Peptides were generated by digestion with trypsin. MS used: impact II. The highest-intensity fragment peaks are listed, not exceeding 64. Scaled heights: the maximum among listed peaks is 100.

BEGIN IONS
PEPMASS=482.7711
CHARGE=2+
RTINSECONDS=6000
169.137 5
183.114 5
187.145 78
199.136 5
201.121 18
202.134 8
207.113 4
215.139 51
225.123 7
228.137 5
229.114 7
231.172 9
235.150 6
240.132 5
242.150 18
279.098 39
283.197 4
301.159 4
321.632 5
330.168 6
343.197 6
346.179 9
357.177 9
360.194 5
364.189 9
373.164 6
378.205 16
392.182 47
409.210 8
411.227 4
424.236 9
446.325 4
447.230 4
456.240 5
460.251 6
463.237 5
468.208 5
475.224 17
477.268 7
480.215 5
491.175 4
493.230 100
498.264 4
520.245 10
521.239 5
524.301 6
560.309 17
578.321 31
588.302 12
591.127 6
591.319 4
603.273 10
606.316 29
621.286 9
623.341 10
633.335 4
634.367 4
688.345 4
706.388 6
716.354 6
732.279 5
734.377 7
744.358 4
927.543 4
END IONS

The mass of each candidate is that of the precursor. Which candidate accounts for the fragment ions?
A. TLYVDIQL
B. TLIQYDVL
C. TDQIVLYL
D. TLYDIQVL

D

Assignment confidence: 0.95
Peak annotations: 187.145 -> a2, 215.139 -> b2, 228.137 -> int. QV, 231.172 -> y2, 242.150 -> int. IQ, 279.098 -> int. YD, 357.177 -> int. DIQ, 360.194 -> b3-H2O, 378.205 -> b3, 392.182 -> int. LYD, 475.224 -> b4-H2O, 493.230 -> b4, 520.245 -> int. YDIQ, 578.321 -> a5, 588.302 -> b5-H2O, 606.316 -> b5, 716.354 -> b6-H2O, 734.377 -> b6